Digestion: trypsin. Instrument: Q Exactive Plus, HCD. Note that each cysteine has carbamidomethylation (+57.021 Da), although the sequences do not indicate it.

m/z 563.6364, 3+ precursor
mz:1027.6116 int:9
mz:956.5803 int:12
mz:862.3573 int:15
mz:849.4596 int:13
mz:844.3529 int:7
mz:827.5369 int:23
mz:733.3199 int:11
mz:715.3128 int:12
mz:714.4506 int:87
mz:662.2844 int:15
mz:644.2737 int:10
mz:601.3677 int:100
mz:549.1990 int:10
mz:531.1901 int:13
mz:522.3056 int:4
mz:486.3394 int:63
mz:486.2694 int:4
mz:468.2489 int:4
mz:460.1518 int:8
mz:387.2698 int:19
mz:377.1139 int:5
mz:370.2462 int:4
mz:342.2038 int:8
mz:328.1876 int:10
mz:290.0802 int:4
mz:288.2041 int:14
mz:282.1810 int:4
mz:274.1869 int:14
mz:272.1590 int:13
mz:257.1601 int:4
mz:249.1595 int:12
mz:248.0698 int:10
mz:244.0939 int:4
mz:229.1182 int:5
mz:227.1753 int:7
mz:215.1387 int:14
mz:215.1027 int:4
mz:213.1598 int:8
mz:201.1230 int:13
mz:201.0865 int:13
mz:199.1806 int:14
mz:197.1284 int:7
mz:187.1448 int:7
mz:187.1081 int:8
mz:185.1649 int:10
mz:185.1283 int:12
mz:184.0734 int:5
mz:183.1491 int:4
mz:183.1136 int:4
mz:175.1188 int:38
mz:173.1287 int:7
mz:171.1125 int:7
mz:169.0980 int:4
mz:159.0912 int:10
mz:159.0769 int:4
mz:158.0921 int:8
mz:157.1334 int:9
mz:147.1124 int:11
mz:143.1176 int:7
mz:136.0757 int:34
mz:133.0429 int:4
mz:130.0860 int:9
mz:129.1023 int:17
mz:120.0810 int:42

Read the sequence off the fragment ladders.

The precursor sits at m/z 563.6364 with charge 3+, so the neutral mass is 1687.887 Da.

The y series is read from the C-terminus and starts from water plus a proton (19.018):
y1 175.1188: +156.1010 = R
y2 274.1869: +99.0681 = V
y3 387.2698: +113.0829 = L/I
y4 486.3394: +99.0696 = V
y5 601.3677: +115.0283 = D
y6 714.4506: +113.0829 = L/I
y7 827.5369: +113.0863 = L/I
y8 956.5803: +129.0434 = E
y9 1027.6116: +71.0313 = A
Going from the last y ion to the whole peptide (MH+): 661.28 = a gap, left open

b series, reading in from the N-terminus, initial value a proton (1.007):
b2 248.0698: +247.0625 = a gap that could be C(+57.02) + S
b3 377.1139: +129.0441 = possibly E
b5 549.1990: +172.0851 = a gap that could be A + T
b6 662.2844: +113.0854 = L/I
b7 733.3199: +71.0355 = A
b8 862.3573: +129.0374 = E

Partial sequence: [gap 247.0625][gap 129.0441][gap 172.0851]LAELLDVLVR. L stands for leucine or isoleucine, which have the same mass.

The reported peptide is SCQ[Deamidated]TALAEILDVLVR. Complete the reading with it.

- SC[Carbamidomethyl]: calculated 247.063, observed 247.0625
- Q[Deamidated]: calculated 129.043, observed 129.0441
- TA: calculated 172.085, observed 172.0851
The whole peptide comes to 1687.881 Da, against 1687.887 measured.

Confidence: almost certain
Interpreted peaks: imm C(cam) = 133.0429 | internal AL-CO = 157.1334 | y1-NH3 = 158.0921 | y1 = 175.1188 | internal AL = 185.1283 | internal VL-CO = 185.1649 | internal DV-CO = 187.1081 | internal IL-CO = 199.1806 | internal AE = 201.0865 | internal LD-CO = 201.1230 | internal VL = 213.1598 | internal DV = 215.1027 | internal IL = 227.1753 | internal LD = 229.1182 | b2 = 248.0698 | y2-NH3 = 257.1601 | y2 = 274.1869 | internal CQ[Deamidated] = 290.0802 | internal LDV = 328.1876 | internal ILD = 342.2038 | y3-NH3 = 370.2462 | b3 = 377.1139 | y3 = 387.2698 | b4-H2O = 460.1518 | y4 = 486.3394 | b5-H2O = 531.1901 | b5 = 549.1990 | y5 = 601.3677 | b6-H2O = 644.2737 | b6 = 662.2844 | y6 = 714.4506 | b7-H2O = 715.3128 | b7 = 733.3199 | y7 = 827.5369 | b8-H2O = 844.3529 | b8 = 862.3573 | y8 = 956.5803 | y9 = 1027.6116